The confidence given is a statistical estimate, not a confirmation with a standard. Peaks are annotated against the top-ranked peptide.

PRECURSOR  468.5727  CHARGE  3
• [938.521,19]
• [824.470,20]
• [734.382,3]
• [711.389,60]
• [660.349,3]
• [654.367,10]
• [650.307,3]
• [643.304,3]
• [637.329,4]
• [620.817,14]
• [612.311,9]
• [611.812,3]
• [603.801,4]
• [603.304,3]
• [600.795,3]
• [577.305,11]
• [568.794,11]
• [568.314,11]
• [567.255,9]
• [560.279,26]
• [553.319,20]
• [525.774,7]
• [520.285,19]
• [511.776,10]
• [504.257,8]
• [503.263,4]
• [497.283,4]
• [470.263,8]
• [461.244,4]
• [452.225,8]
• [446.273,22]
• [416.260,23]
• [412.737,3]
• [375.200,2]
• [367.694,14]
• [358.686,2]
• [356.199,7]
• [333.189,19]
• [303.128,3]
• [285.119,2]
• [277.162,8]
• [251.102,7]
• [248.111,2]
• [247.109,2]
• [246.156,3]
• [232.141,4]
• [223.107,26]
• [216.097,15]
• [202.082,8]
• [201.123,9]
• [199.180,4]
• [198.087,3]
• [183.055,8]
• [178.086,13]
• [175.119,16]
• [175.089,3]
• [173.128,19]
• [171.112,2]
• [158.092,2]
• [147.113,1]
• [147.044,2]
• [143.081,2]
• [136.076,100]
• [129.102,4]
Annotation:
mz,ion
175.119,y1 +R
416.260,y4 +GAI
553.319,y5 +H
277.162,y5²⁺
654.367,y6 +T
711.389,y7 +G
356.199,y7²⁺
824.470,y8 +L
412.737,y8²⁺
938.521,y9 +N
520.285,y10²⁺ +T
577.305,y11²⁺ +N
620.817,y12²⁺ +S
251.102,b2 +YS
158.092,y1-NH3
461.244,y9-NH3²⁺
511.776,y10-NH3²⁺
568.794,y11-NH3²⁺
611.812,y12-H2O²⁺
612.311,y12-NH3²⁺
223.107,a2
171.112,internal LG
198.087,internal NT-H2O
202.082,internal SN
216.097,internal NT
285.119,internal SNT-H2O
303.128,internal SNT
136.076,immonium Y
Proposed peptide: YSNTNLGTHGAIR (almost certain)
Formula: C59H94N20O20
Calculated monoisotopic mass: 1402.6953 Da
Share of listed intensity explained: 64%
Bonds covered: 10 of 12
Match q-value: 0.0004
Order taken from the database: G10-I12

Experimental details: enzyme=trypsin. The fragmentation method was HCD, and the measurements were made on Q Exactive.